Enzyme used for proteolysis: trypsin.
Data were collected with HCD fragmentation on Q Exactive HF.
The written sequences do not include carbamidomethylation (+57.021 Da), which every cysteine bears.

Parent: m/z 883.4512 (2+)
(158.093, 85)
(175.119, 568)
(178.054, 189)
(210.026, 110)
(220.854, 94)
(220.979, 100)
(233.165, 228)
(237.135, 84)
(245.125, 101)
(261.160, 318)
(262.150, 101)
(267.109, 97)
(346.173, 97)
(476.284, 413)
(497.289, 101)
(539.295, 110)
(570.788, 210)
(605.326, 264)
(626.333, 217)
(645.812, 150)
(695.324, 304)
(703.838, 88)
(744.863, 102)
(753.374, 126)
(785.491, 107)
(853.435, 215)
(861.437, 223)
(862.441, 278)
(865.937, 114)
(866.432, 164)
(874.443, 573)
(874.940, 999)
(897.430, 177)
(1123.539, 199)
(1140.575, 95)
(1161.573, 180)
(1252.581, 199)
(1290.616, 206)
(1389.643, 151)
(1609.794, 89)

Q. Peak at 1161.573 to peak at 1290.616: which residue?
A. The difference is 129.043, which corresponds to glutamate (E), residue mass 129.043.

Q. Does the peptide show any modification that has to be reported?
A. Modifications to report: none.

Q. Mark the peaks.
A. 175.119 = y1 +R | 262.150 = y2 +S | 476.284 = y4 +LT | 605.326 = y5 +E | 897.430 = y7 +YE | 1140.575 = y9 +SR | 570.788 = y9++ | 703.838 = y11++ +HE | 753.374 = y12++ +V | 261.160 = b2 +LF | 497.289 = b4 +VH | 626.333 = b5 +E | 1161.573 = b9 | 1290.616 = b10 +E | 645.812 = b10++ | 158.093 = y1-NH3 | 245.125 = y2-NH3 | 346.173 = y3-NH3 | 1123.539 = y9-NH3 | 1252.581 = y10-NH3 | 1389.643 = y11-NH3 | 695.324 = y11-NH3++ | 744.863 = y12-NH3++ | 233.165 = a2 | 874.443 = p-H2O++ | 874.940 = p-NH3++ | 237.135 = int. VH | 267.109 = int. HE

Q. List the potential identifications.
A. LFVHESRYEELTSR 0.99

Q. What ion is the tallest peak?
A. m/z 874.940, ion p-NH3++, the whole peptide after loss of ammonia.

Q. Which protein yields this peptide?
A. aldehyde dehydrogenase (NAD(+)) (NITINOP_2690, A0A0S4KWV5), residues 306 to 319.